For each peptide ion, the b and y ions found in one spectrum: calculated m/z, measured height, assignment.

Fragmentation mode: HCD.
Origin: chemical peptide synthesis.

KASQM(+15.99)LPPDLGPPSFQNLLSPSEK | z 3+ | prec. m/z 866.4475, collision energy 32
- 147.113[0.128] (y1)
- 276.155[0.053] (y2)
- 363.187[0.060] (y3)
- 415.230[0.045] (b4)
- 460.240[0.605] (y4)
- 492.745[0.157] (b9++)
- 547.272[0.434] (y5)
- 625.325[0.051] (y11++)
- 626.324[0.038] (b12++)
- 660.356[0.214] (y6)
- 673.851[0.101] (y12++)
- 674.850[0.040] (b13++)
- 675.349[0.040] (b6)
- 718.366[0.045] (b14++)
- 722.378[1.000] (y13++)
- 750.888[0.057] (y14++)
- 772.402[0.279] (b7)
- 773.440[0.167] (y7)
- 887.483[0.205] (y8)
- 912.951[0.045] (b17++)
- 913.470[0.127] (y17++)
- 969.493[0.086] (b18++)
- 984.482[0.197] (b9)
- 1015.542[0.136] (y9)
- 1069.551[0.079] (b20++)
- 1097.566[0.162] (b10)
- 1154.587[0.368] (b11)
- 1162.610[0.112] (y10)
- 1249.642[0.140] (y11)
- 1346.695[0.500] (y12)
- 1348.693[0.117] (b13)
- 1443.748[0.083] (y13)
- 1500.769[0.079] (y14)

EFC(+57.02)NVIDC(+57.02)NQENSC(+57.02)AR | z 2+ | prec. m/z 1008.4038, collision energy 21
- 175.119[0.130] (y1)
- 246.156[0.098] (y2)
- 406.187[0.132] (y3)
- 437.149[0.103] (b3)
- 493.219[0.171] (y4)
- 551.192[0.117] (b4)
- 607.262[0.132] (y5)
- 650.260[0.553] (b5)
- 736.304[0.224] (y6)
- 763.344[0.318] (b6)
- 864.363[0.159] (y7)
- 870.348[0.191] (y14++)
- 878.371[0.048] (b7)
- 978.406[0.177] (y8)
- 1038.402[0.057] (b8)
- 1138.436[0.250] (y9)
- 1253.463[1.000] (y10)
- 1280.503[0.062] (b10)
- 1366.547[0.749] (y11)
- 1579.659[0.098] (y13)

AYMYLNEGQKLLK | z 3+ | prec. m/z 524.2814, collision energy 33
- 147.113[0.373] (y1)
- 235.108[0.754] (b2)
- 260.197[0.250] (y2)
- 343.732[0.028] (y6++)
- 366.148[0.093] (b3)
- 373.281[0.125] (y3)
- 408.253[0.023] (y7++)
- 465.274[0.299] (y8++)
- 501.376[0.102] (y4)
- 521.816[0.508] (y9++)
- 603.348[0.818] (y10++)
- 629.434[0.019] (y5)
- 668.868[0.718] (y11++)
- 686.456[0.487] (y6)
- 750.400[0.089] (y12++)
- 815.499[0.332] (y7)
- 929.541[1.000] (y8)
- 1042.625[0.582] (y9)
- 1205.689[0.130] (y10)

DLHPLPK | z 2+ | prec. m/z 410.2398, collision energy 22
- 147.113[0.110] (y1)
- 229.118[0.130] (b2)
- 244.166[0.555] (y2)
- 296.184[1.000] (y5++)
- 352.726[0.348] (y6++)
- 357.250[0.064] (y3)
- 366.177[0.759] (b3)
- 454.302[0.971] (y4)
- 463.230[0.035] (b4)
- 576.314[0.398] (b5)
- 591.361[0.428] (y5)
- 673.367[0.103] (b6)

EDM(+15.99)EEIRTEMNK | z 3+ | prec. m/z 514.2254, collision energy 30
- 147.113[0.339] (y1)
- 245.077[0.061] (b2)
- 261.156[0.156] (y2)
- 389.697[0.475] (y6++)
- 392.196[0.113] (y3)
- 446.239[0.925] (y7++)
- 510.761[0.762] (y8++)
- 575.282[1.000] (y9++)
- 622.286[0.108] (y5)
- 648.800[0.417] (y10++)
- 706.313[0.245] (y11++)

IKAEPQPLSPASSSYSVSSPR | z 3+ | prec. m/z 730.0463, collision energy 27
- 175.119[0.057] (y1)
- 242.186[0.085] (b2)
- 272.172[0.122] (y2)
- 313.223[0.029] (b3)
- 334.192[0.090] (b6++)
- 359.204[0.184] (y3)
- 382.719[0.147] (b7++)
- 398.203[0.050] (y7++)
- 439.261[0.052] (b8++)
- 441.719[0.029] (y8++)
- 442.266[0.156] (b4)
- 446.236[0.519] (y4)
- 482.777[0.191] (b9++)
- 545.304[0.356] (y5)
- 566.822[0.083] (b11++)
- 610.338[0.096] (b12++)
- 612.796[0.733] (y12++)
- 632.336[1.000] (y6)
- 653.854[0.034] (b13++)
- 656.312[0.158] (y13++)
- 667.377[0.499] (b6)
- 697.370[0.074] (b14++)
- 761.381[0.308] (y15++)
- 764.430[0.040] (b7)
- 795.400[0.632] (y7)
- 822.417[0.048] (b16++)
- 873.936[0.079] (y17++)
- 877.514[0.233] (b8)
- 882.432[0.390] (y8)
- 964.546[0.545] (b9)
- 969.464[0.368] (y9)
- 1056.496[0.333] (y10)
- 1127.533[0.106] (y11)
- 1132.636[0.096] (b11)
- 1224.585[0.348] (y12)
- 1306.700[0.059] (b13)
- 1311.618[0.125] (y13)
- 1393.732[0.053] (b14)

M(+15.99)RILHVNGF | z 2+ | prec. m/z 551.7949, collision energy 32
- 166.086[0.098] (y1)
- 223.108[0.106] (y2)
- 304.144[0.041] (b2)
- 334.189[1.000] (b5++)
- 337.151[0.159] (y3)
- 383.723[0.213] (b6++)
- 417.228[0.047] (b3)
- 436.219[0.030] (y4)
- 440.745[0.540] (b7++)
- 469.255[0.296] (b8++)
- 530.312[0.383] (b4)
- 573.278[0.114] (y5)
- 667.371[0.697] (b5)
- 686.362[0.015] (y6)
- 766.439[0.243] (b6)
- 799.446[0.018] (y7)
- 880.482[0.010] (b7)
- 937.504[0.011] (b8)
- 955.547[0.011] (y8)

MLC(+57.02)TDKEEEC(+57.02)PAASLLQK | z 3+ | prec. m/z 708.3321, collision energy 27
- 147.113[0.093] (y1)
- 245.132[0.319] (b2)
- 275.171[0.064] (y2)
- 388.255[0.061] (y3)
- 405.162[0.109] (b3)
- 414.253[0.651] (y8++)
- 494.268[0.148] (y9++)
- 501.340[0.034] (y4)
- 504.212[0.035] (b8++)
- 568.734[0.051] (b9++)
- 588.372[0.179] (y5)
- 648.749[0.080] (b10++)
- 659.409[0.248] (y6)
- 730.446[0.125] (y7)
- 732.794[0.030] (b12++)
- 809.393[0.039] (y14++)
- 827.499[1.000] (y8)
- 859.917[0.200] (y15++)
- 939.932[0.605] (y16++)
- 987.529[0.086] (y9)
- 996.474[0.123] (y17++)
- 1007.417[0.075] (b8)
- 1136.460[0.181] (b9)
- 1296.490[0.105] (b10)
- 1374.657[0.037] (y12)